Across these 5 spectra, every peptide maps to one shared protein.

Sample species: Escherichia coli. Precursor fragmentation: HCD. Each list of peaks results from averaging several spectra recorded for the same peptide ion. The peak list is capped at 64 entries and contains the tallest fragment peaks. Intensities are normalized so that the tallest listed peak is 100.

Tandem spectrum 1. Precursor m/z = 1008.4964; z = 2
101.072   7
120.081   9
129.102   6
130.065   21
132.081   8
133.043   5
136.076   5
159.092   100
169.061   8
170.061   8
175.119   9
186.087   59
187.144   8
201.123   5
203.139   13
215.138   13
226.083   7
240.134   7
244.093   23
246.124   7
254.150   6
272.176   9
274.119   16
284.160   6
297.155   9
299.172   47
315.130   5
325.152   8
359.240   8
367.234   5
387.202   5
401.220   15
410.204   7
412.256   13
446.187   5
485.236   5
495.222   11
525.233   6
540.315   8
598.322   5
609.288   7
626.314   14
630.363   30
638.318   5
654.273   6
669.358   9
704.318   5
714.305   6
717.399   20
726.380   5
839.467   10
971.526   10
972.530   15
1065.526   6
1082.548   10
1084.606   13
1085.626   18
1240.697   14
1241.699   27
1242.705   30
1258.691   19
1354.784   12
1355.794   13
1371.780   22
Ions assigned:
203.139  y2
186.087  b2
299.172  b3
412.256  b4
540.315  b5
669.358  b6
726.380  b7
839.467  b8
1082.548  b10
169.061  b2-NH3
1065.526  b10-NH3
315.130  internal QEG
387.202  internal SWL
101.072  immonium Q
133.043  immonium C(cam)
159.092  immonium W
Interpretation: GQILQEGINELGAGC[Carbamidomethyl]SWLA
Match confidence: 0.99
Also possible: none close

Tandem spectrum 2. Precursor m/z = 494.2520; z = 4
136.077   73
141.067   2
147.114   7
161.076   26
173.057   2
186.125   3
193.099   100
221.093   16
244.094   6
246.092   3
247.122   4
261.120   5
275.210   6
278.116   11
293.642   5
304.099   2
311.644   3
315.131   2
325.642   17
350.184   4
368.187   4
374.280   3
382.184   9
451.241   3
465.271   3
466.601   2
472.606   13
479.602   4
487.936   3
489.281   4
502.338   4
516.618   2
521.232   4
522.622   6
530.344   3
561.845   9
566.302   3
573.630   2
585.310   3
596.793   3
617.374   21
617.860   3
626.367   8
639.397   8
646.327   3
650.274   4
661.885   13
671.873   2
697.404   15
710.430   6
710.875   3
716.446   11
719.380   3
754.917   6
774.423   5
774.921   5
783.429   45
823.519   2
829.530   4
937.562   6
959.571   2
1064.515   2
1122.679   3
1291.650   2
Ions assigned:
147.114  y1
275.210  y2
374.280  y3
502.338  y4
639.397  y5
710.430  y6
823.519  y7
937.562  y8
1122.679  y10
561.845  y10²⁺
626.367  y11²⁺
661.885  y12²⁺
697.404  y13²⁺
465.271  y13³⁺
754.917  y14²⁺
783.429  y15²⁺
522.622  y15³⁺
566.302  y16³⁺
585.310  y17³⁺
221.093  b2
278.116  b3
774.423  y15-H2O²⁺
774.921  y15-NH3²⁺
193.099  a2
173.057  internal GD
186.125  internal GK
244.094  internal GDA
246.092  internal GMG
304.099  internal MGD
315.131  internal GDAA
136.077  immonium Y
Interpretation: GYGMGDAAEGKNIAHQVKK
Match confidence: 0.99
Also possible: none close

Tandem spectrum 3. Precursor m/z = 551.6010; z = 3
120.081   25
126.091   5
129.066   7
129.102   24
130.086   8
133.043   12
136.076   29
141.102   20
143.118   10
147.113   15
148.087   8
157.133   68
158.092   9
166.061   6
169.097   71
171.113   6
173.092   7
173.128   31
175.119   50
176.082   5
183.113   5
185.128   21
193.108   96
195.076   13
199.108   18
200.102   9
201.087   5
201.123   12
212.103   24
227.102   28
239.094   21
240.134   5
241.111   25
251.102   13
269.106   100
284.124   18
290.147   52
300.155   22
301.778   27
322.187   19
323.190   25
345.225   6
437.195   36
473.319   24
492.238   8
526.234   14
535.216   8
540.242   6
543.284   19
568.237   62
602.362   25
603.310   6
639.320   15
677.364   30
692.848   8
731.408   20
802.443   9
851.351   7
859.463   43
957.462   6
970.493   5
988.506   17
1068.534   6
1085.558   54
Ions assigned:
147.113  y1
473.319  y4
602.362  y5
731.408  y6
802.443  y7
859.463  y8
988.506  y9
1085.558  y10
543.284  y10²⁺
692.848  y13²⁺
269.106  b2
437.195  b4
568.237  b5
851.351  b8
129.102  y1-H2O
130.086  y1-NH3
970.493  y9-H2O
1068.534  y10-NH3
241.111  a2
540.242  a5
284.124  internal PEG
300.155  internal EGI
526.234  internal PAMPE
Interpretation: HMPAMPEGAEEGIRK
Match confidence: 0.99
Also possible: none close

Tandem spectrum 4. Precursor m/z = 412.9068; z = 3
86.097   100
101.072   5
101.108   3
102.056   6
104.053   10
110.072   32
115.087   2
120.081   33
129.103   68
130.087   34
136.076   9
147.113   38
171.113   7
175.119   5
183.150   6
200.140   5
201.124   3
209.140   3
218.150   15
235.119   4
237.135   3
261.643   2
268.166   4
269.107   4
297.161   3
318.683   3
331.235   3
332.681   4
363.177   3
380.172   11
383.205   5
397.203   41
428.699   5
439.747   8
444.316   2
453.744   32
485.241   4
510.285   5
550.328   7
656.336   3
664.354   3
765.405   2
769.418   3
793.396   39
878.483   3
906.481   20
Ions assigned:
147.113  y1
218.150  y2
331.235  y3
444.316  y4
550.328  y10²⁺
237.135  b2
261.643  b4²⁺
297.161  b5²⁺
664.354  b6
332.681  b6²⁺
793.396  b7
397.203  b7²⁺
906.481  b8
453.744  b8²⁺
510.285  b9²⁺
129.103  y1-H2O
130.087  y1-NH3
200.140  y2-H2O
201.124  y2-NH3
209.140  a2
765.405  a7
878.483  a8
86.097  immonium L/I
101.108  immonium K
102.056  immonium E
110.072  immonium H
Interpretation: HVREAAEILAK
Match confidence: 0.99
Also possible: none close

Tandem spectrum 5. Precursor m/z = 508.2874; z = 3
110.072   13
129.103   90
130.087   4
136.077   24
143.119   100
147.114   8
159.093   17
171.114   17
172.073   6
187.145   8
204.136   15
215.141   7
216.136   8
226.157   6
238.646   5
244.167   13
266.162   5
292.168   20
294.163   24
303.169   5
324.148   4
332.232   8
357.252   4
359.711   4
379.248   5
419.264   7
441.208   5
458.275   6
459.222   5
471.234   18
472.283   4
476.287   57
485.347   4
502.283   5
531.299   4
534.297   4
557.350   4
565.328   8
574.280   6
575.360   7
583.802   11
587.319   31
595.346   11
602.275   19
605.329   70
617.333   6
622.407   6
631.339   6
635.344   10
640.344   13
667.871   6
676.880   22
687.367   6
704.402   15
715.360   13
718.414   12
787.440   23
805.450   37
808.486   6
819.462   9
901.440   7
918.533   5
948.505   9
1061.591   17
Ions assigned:
147.114  y1
204.136  y2
332.232  y3
419.264  y4
476.287  y5
238.646  y5²⁺
605.329  y6
303.169  y6²⁺
718.414  y7
359.711  y7²⁺
819.462  y8
948.505  y9
1061.591  y10
531.299  y10²⁺
595.346  y11²⁺
676.880  y12²⁺
171.114  b2
575.360  b5
704.402  b6
805.450  b7
918.533  b8
129.103  y1-H2O
130.087  y1-NH3
458.275  y5-H2O
587.319  y6-H2O
294.163  y6-H2O²⁺
667.871  y12-H2O²⁺
557.350  b5-H2O
787.440  b7-H2O
143.119  a2
502.283  prec-H2O³⁺
187.145  internal TI-CO
215.141  internal TI
216.136  internal SK
292.168  internal YK
472.283  internal KLET
534.297  internal YKLE
136.077  immonium Y
Interpretation: GIYKLETIEGSKGK
Match confidence: 0.99
Also possible: none close

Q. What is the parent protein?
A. Pyruvate dehydrogenase E1 component (aceE, P0AFG8).

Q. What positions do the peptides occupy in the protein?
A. GYGMGDAAEGKNIAHQVKK (394-412), GQILQEGINELGAGCSWLA (563-581), HMPAMPEGAEEGIRK (698-712), GIYKLETIEGSKGK (713-726), HVREAAEILAK (738-748).

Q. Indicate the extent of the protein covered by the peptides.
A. The coverage comes to 78 of 887 residues, or 9%.